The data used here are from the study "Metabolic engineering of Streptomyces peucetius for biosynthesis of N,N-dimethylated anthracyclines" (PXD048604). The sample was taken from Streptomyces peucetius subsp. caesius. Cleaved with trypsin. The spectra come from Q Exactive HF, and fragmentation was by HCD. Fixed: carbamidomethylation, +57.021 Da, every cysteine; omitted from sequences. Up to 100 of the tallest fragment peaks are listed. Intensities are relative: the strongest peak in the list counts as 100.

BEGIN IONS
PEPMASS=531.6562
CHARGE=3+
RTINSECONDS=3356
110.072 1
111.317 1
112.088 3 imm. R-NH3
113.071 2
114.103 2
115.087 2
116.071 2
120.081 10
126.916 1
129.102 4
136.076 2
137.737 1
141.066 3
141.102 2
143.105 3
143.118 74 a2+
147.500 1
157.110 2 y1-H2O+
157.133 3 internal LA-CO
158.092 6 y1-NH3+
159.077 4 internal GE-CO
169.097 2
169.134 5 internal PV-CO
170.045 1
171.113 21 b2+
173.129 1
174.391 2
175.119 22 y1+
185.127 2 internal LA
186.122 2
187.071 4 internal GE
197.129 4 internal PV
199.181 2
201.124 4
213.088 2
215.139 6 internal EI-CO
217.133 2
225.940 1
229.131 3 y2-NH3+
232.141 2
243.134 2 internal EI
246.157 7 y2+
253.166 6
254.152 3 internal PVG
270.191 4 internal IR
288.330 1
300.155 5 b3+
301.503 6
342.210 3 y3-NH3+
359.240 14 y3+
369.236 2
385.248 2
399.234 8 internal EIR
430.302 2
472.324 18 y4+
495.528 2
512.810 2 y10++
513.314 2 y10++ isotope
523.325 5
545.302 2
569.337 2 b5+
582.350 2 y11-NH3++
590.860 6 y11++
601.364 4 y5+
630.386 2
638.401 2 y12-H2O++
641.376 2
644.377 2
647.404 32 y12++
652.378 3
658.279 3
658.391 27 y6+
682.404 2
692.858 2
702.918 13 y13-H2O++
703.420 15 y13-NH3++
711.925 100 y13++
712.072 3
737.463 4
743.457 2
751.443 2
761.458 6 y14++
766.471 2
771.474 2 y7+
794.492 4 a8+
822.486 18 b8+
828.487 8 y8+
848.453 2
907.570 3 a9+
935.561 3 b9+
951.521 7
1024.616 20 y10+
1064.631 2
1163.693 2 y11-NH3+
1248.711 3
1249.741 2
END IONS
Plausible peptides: {"AVEIRPVGIGELLAR": "near certain"}
PTMs: none
Molecular formula: C71H125N21O20
Precursor mass error: +3.6 ppm
Matched intensity: 79%
Cleavages seen: 13 of 14
Observed mass: 1591.947 Da
Order not fixed by the main ion series: P6-V7